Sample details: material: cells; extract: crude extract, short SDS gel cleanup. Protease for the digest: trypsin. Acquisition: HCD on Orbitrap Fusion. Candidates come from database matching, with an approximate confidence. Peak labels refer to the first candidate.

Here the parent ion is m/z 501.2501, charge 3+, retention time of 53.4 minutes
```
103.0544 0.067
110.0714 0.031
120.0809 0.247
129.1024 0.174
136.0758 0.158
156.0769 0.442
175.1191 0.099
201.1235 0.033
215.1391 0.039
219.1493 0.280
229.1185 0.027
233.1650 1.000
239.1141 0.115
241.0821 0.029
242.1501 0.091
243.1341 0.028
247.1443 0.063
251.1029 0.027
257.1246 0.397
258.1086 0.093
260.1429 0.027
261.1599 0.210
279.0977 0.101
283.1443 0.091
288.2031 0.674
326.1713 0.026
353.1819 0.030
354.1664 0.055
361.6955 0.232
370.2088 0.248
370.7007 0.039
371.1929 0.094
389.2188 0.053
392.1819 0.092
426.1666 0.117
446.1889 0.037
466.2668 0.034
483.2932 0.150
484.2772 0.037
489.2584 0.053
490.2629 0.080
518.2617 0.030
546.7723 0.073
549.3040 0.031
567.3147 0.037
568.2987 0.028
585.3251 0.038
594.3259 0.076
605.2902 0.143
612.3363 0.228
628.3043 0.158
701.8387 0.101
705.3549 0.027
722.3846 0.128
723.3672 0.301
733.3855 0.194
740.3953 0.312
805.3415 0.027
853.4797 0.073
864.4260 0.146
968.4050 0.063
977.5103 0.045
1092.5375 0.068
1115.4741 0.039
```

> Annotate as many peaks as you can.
{"175.12": "y1", "288.20": "y2", "490.26": "y4", "605.29": "y5", "733.39": "y6", "864.43": "y7", "977.51": "y8", "489.26": "y8 2+", "1092.54": "y9", "546.77": "y9 2+", "628.30": "y10 2+", "701.84": "y11 2+", "247.14": "b2", "219.15": "a2", "392.18": "internal YDL", "426.17": "internal FYD", "446.19": "internal KDSD", "120.08": "imm F", "136.08": "imm Y"}

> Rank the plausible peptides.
{"VFYDLMKDSDIR": "99%"}
Looks chimeric with: FLQEILTH [z=2] - y1 156.08, y2 257.12, b2 261.16, y3 370.21, b3 389.22, y4 483.29, b4 518.26, y5 612.34, y6 740.40, y7 853.48